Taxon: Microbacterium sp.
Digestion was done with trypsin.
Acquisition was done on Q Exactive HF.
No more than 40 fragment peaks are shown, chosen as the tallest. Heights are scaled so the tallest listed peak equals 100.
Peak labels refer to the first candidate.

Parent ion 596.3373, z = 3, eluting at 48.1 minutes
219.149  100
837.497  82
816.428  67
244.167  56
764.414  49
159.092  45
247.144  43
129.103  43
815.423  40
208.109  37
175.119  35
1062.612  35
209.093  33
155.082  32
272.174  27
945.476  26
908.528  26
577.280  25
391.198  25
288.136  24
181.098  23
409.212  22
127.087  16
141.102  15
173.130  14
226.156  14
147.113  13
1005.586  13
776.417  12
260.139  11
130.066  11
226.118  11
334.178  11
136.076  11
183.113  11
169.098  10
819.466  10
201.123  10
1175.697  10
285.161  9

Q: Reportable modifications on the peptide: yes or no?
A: No, none to report.

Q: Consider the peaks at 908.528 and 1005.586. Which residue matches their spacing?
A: Peak-to-peak difference 97.058; matches proline (P), residue mass 97.053.

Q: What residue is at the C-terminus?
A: Lysine, K.

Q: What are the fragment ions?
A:
* 147.113 = y1
* 244.167 = y2
* 837.497 = y8
* 908.528 = y9
* 1005.586 = y10
* 1062.612 = y11
* 1175.697 = y12
* 226.118 = b2
* 129.103 = y1-H2O
* 226.156 = y2-H2O
* 208.109 = b2-H2O
* 209.093 = b2-NH3
* 409.212 = b4-NH3
* 764.414 = b7-H2O
* 159.092 = imm W

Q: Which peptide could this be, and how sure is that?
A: QPVTWLGPAPVRGPSPK, 0.99